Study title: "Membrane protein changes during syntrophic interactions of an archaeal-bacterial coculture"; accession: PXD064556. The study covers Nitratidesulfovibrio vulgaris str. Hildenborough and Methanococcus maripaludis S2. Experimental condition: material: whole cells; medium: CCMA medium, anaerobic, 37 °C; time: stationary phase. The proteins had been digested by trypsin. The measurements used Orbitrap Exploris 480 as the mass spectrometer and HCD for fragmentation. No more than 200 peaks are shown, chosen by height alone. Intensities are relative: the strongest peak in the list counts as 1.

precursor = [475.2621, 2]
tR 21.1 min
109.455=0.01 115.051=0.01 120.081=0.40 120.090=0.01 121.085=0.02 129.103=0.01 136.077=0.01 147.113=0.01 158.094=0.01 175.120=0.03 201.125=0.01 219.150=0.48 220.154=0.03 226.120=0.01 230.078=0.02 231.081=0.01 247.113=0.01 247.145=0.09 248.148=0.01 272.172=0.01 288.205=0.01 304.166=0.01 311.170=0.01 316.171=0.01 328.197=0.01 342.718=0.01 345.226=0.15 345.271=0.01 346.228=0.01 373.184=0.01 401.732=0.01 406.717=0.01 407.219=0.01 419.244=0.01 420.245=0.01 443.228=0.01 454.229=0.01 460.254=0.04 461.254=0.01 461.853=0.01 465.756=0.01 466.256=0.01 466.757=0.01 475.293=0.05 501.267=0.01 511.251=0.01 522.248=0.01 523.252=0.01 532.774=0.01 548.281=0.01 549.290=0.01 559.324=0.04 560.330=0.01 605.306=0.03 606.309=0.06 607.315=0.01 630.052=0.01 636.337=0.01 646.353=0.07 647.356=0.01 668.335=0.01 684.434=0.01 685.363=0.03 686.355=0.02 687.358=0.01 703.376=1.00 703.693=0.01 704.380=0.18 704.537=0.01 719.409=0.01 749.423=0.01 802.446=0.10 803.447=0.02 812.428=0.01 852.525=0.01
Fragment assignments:
* 120.08 = Imm-F
* 121.09 = Imm-F M+1
* 158.09 = y1-NH3
* 175.12 = y1
* 219.15 = a2
* 220.15 = a2 M+1
* 247.15 = b2
* 248.15 = b2 M+1
* 288.21 = y2
* 304.17 = b3
* 328.20 = y3-NH3
* 345.23 = y3
* 346.23 = y3 M+1
* 373.18 = b4-H2O
* 443.23 = y4-NH3
* 460.25 = y4
* 461.25 = y4 M+1
* 466.26 = parent-H2O^2+
* 466.76 = parent-H2O^2+ M+1
* 559.32 = y5
* 560.33 = y5 M+1
* 646.35 = y6
* 647.36 = y6 M+1
* 685.36 = y7-H2O
* 686.36 = y7-NH3
* 687.36 = y7-NH3 M+1
* 703.38 = y7
* 704.38 = y7 M+1
* 802.45 = y8
* 803.45 = y8 M+1
Best candidate: FVGSVDGLR, confident
Calculated mass: 948.5029 Da; Explained intensity: 87%; Bonds covered: 8 of 8; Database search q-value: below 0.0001; From protein: Membrane protein insertase YidC (yidC, Q72D53); Order taken from the database: none
Apparently also in the isolation window: GGDLGEFPR (2+, m/z 474.23): b2 115.05, b3 230.08, y2 272.17, y3 419.24, y4 548.28, y5 605.31